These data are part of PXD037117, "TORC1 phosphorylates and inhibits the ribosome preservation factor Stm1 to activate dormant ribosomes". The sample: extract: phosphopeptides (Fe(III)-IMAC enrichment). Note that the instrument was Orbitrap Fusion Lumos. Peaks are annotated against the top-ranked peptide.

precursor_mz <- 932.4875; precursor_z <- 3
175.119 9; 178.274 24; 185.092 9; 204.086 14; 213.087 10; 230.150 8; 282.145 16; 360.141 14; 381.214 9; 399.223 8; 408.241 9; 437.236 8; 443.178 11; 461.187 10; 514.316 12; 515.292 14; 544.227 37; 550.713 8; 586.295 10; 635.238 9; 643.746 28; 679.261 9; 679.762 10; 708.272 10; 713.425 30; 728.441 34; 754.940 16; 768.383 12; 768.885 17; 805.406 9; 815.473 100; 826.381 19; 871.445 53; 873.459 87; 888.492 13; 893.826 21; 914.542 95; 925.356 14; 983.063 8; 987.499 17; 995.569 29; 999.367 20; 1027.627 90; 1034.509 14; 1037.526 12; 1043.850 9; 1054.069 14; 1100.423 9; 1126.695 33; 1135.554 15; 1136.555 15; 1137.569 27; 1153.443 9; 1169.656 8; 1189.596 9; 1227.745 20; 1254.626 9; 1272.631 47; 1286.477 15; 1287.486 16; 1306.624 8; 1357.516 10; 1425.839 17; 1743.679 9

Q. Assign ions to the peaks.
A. y(1) +R = 175.12, y(6) = 728.44, y(7) +S = 815.47, y(7)++ = 408.24, y(8) +V = 914.54, y(9) +L = 1027.63, y(9)++ = 514.32, y(10) +V = 1126.70, y(11) +T = 1227.75, y(13) +PT = 1425.84, y(13)++ = 713.43, b(3) +(ac)-STE = 360.14, b(4) +T = 461.19, b(9) = 987.50, b(11) +TT = 1189.60, b(19)++ = 1034.51, y(14)-H3PO4++ = 754.94, b(2)-H2O = 213.09, b(4)-H2O = 443.18, b(5)-H2O = 544.23, b(11)-H2O++ = 586.30, b(12)-H3PO4 = 1272.63, b(15)-H2O++ = 826.38, internal PS = 185.09, internal TK = 230.15, internal PSIT = 399.22

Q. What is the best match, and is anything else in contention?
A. (ac)-STETTKPSITTT(ph)PTTVLVSPNTLKR
Match confidence: 0.95

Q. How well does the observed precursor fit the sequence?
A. With a calculated m/z of 932.4861, the error comes to +1.5 ppm.

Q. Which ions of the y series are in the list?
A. y1, y6, y7, y8, y9, y10, y11 and y13.

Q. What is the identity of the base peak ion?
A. The identity of the m/z 815.473 peak is y(7): the last 7 residues (SPNTLKR), charge 1+.

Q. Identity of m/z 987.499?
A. The signal at m/z 987.499 is annotated b(9): the first 9 residues (STETTKPSI), charge 1+.